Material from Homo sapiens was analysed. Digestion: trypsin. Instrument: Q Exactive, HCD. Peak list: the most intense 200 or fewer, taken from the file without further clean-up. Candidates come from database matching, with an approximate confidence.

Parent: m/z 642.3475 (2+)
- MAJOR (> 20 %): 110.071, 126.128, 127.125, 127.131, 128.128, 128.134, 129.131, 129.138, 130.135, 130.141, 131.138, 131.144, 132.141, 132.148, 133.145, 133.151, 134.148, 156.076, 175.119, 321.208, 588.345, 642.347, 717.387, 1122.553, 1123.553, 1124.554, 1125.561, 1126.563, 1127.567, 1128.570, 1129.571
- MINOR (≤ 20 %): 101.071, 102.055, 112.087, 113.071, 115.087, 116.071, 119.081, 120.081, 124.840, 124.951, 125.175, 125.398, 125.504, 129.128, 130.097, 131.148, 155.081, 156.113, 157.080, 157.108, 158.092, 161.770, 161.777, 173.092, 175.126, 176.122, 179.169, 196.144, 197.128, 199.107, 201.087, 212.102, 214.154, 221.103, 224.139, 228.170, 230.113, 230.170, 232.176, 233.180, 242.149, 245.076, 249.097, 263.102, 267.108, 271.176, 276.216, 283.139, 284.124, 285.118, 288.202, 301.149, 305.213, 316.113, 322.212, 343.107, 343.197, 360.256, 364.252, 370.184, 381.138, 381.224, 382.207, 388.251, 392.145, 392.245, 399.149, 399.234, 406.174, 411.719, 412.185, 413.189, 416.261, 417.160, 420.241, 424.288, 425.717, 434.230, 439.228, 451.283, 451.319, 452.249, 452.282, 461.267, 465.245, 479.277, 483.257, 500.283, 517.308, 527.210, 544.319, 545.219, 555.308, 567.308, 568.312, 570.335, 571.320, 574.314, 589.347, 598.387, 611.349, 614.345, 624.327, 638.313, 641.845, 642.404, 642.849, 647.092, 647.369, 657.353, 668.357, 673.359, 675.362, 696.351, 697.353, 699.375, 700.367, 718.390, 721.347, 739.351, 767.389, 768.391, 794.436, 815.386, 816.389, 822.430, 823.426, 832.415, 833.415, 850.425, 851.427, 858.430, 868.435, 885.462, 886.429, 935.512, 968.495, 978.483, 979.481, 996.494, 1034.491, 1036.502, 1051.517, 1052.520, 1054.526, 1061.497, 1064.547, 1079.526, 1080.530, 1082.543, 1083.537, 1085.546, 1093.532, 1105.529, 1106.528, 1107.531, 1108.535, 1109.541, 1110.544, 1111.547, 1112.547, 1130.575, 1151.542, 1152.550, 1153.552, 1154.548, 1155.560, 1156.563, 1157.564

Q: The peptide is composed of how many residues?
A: A total of 8 residues.

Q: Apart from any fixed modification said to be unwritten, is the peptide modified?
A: Yes, the following: a TMTpro tag on the N-terminus.

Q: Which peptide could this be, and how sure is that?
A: [TMTpro]-FDEATQLR - high

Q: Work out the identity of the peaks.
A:
* 175.119 = y1
* 288.202 = y2
* 416.261 = y3
* 517.308 = y4
* 588.345 = y5
* 717.387 = y6
* 832.415 = y7
* 452.282 = b1
* 567.308 = b2
* 696.351 = b3
* 767.389 = b4
* 868.435 = b5
* 996.494 = b6
* 157.108 = y1-H2O
* 158.092 = y1-NH3
* 271.176 = y2-NH3
* 399.234 = y3-NH3
* 500.283 = y4-NH3
* 570.335 = y5-H2O
* 571.320 = y5-NH3
* 699.375 = y6-H2O
* 700.367 = y6-NH3
* 815.386 = y7-NH3
* 850.425 = b5-H2O
* 978.483 = b6-H2O
* 424.288 = a1
* 668.357 = a3
* 968.495 = a6
* 642.347 = parent(2+)
* 283.139 = internal ATQ-H2O
* 301.149 = internal ATQ
* 316.113 = internal DEA
* 343.197 = internal TQL
* 417.160 = internal DEAT
* 101.071 = immonium Q
* 102.055 = immonium E
* 112.087 = immonium R-NH3
* 120.081 = immonium F
* 305.213 = intact tag
* 126.128 = reporter
* 127.125 = reporter
* 127.131 = reporter
* 128.128 = reporter
* 128.134 = reporter
* 129.128 = reporter
* 129.131 = reporter
* 129.138 = reporter
* 130.135 = reporter
* 130.141 = reporter
* 131.138 = reporter
* 131.144 = reporter
* 131.148 = reporter
* 132.141 = reporter
* 132.148 = reporter
* 133.145 = reporter
* 133.151 = reporter
* 134.148 = reporter
* 176.122 = y1 isotope
* 568.312 = b2 isotope
* 589.347 = y5 isotope
* 642.849 = parent(2+) isotope
* 697.353 = b3 isotope
* 718.390 = y6 isotope
* 768.391 = b4 isotope
* 816.389 = y7-NH3 isotope
* 833.415 = y7 isotope
* 851.427 = b5-H2O isotope